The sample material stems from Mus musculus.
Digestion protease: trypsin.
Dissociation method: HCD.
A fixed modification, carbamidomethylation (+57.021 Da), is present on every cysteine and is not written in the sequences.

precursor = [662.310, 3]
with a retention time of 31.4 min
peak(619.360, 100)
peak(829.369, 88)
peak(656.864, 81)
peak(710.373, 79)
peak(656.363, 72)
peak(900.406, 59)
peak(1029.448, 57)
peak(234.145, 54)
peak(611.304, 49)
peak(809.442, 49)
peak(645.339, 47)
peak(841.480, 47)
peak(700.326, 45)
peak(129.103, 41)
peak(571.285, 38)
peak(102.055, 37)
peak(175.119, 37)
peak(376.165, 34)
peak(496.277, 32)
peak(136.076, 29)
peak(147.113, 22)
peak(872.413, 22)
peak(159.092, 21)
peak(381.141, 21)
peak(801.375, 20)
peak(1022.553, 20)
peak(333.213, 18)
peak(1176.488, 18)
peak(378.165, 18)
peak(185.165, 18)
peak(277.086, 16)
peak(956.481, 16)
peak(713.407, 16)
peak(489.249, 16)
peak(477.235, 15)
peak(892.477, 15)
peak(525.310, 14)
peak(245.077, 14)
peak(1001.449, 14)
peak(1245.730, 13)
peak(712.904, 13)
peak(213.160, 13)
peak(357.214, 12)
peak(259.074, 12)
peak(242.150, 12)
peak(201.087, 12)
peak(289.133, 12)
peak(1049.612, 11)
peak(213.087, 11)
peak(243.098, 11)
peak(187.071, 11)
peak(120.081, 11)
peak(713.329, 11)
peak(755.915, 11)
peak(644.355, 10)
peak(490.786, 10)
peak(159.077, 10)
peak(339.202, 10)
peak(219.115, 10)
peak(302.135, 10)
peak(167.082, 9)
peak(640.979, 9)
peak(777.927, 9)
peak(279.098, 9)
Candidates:
#1 LRGEDEEAEM[Oxidation]VVDYVSK | 0.99
Mods: oxidation on M10
Backbone bonds with an ion: 12 of 16
Organism: Mus musculus
Order taken from the database: L1-D5
Peaks accounted for: 102.06: imm. E, 129.10: y1-H2O, 136.08: imm. Y, 147.11: y1, 234.15: y2, 333.21: y3, 378.17: VDY internal, 477.24: VVDY internal, 496.28: y4, 571.29: b5, 611.30: y5, 640.98: precursor-CH4SO^3+, 700.33: b6, 710.37: y6, 801.38: a7, 809.44: y7, 829.37: b7, 872.41: a8, 892.48: y8-CH4SO, 900.41: b8, 956.48: y8, 1001.45: a9, 1029.45: b9, 1176.49: b10